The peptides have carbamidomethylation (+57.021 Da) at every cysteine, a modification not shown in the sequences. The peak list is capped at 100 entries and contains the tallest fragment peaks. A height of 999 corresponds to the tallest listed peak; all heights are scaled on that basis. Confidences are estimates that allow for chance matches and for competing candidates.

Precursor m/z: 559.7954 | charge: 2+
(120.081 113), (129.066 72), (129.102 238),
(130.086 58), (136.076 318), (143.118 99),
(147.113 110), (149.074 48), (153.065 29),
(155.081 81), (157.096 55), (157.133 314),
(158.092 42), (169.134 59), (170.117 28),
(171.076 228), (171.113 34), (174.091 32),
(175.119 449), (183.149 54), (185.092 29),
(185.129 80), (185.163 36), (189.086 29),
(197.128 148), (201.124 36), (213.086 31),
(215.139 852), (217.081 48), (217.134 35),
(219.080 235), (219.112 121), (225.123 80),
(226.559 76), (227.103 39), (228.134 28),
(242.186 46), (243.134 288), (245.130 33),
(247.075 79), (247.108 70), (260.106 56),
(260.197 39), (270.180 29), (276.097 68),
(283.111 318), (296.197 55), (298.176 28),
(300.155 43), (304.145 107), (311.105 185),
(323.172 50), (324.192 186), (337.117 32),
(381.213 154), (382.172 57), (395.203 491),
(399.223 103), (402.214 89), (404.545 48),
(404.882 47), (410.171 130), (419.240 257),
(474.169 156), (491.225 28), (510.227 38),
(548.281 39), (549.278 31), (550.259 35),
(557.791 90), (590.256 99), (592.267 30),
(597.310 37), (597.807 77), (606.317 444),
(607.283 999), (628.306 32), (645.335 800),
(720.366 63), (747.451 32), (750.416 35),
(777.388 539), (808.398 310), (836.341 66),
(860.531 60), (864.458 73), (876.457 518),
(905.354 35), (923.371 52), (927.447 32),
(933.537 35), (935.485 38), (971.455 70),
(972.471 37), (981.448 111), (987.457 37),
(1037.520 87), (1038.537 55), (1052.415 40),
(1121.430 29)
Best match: EIVGIPDGYR, 50% or ELVGIPDGYR, 50%
Neutral mass: 1117.576 Da
Interpreted peaks (first sequence): 129.102 (internal-VG-28); 136.076 (imm. Y); 143.118 (internal-GI-28); 157.096 (internal-VG); 158.092 (y1-17); 171.113 (internal-GI); 175.119 (y1); 185.092 (internal-PD-28); 213.086 (internal-PD); 215.139 (a2); 225.123 (b2-18); 243.134 (b2); 270.180 (internal-IVG); 304.145 (y5^2); 324.192 (b3-18); 381.213 (b4-18); 395.203 (y3); 399.223 (b4); 510.227 (y4); 590.256 (y5-17); 607.283 (y5); 720.366 (y6); 777.388 (y7); 876.457 (y8)
Probably mixed in: M[+15.9949]YYPEPFR (2+), giving 311.105 (b2); 419.240 (y3); 474.169 (b3); 548.281 (y4); 645.335 (y5); 808.398 (y6); 971.455 (y7)

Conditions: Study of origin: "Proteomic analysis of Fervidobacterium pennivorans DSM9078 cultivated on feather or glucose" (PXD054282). The analysed material came from Fervidobacterium pennivorans DSM 9078. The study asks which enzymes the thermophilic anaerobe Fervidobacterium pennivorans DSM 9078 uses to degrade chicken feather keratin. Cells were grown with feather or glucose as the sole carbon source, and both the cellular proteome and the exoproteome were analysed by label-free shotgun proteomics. Sample details: strain: DSM 9078; genome: CP003260. Proteolysis: trypsin. Measurements were performed with Orbitrap Exploris 480 as the instrument.